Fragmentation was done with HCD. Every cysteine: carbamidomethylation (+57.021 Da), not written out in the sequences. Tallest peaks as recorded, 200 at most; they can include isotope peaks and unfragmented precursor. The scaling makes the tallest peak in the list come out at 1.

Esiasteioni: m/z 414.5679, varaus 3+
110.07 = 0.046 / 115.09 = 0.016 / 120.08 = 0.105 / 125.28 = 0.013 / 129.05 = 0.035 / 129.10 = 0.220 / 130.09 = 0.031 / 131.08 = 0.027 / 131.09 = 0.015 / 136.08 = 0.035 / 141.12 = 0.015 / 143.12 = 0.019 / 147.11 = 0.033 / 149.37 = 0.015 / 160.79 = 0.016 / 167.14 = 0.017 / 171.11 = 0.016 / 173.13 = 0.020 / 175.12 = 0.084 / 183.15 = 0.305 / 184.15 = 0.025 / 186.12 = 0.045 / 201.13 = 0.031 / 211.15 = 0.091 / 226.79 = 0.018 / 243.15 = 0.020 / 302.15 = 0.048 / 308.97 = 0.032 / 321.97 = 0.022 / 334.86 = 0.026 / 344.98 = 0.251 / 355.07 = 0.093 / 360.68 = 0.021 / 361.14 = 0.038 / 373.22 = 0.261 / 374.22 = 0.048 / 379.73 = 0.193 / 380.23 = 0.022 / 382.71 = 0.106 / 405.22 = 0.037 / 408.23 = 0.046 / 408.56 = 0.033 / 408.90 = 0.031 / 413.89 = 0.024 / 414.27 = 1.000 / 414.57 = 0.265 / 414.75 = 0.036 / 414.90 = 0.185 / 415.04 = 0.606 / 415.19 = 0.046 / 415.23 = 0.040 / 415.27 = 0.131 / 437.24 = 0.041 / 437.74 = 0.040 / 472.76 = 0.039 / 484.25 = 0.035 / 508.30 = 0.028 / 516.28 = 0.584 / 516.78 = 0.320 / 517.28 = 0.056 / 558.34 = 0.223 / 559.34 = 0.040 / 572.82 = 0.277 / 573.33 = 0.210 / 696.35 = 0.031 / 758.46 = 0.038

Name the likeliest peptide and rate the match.
PLSADSLGKPTR, firm, 99%

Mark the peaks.
143.12 is int LG-CO, 171.11 is int LG, 173.13 is int LS-CO, 175.12 is y1, 183.15 is a2, 184.15 is a2 M+1, 186.12 is int GK, 201.13 is int LS, 211.15 is b2, 361.14 is int SADS, 373.22 is y3, 374.22 is y3 M+1, 379.73 is y7²⁺, 380.23 is y7²⁺ M+1, 414.57 is prec³⁺, 414.90 is prec³⁺ M+1, 437.24 is y8²⁺, 437.74 is y8²⁺ M+1, 472.76 is y9²⁺, 484.25 is b5, 516.28 is y10²⁺, 516.78 is y10²⁺ M+1, 517.28 is y10²⁺ M+2, 558.34 is y5, 559.34 is y5 M+1, 572.82 is y11²⁺, 573.33 is y11²⁺ M+1, 758.46 is y7

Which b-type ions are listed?
b2 and b5.

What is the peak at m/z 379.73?
m/z 379.73 corresponds to y7²⁺, i.e. the last 7 residues (SLGKPTR), charge 2+.

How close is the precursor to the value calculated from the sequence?
Compared with the calculated m/z (414.5665), the error amounts to +3.5 ppm.

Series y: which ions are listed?
y1, y3, y5, y7, y8, y9, y10 and y11.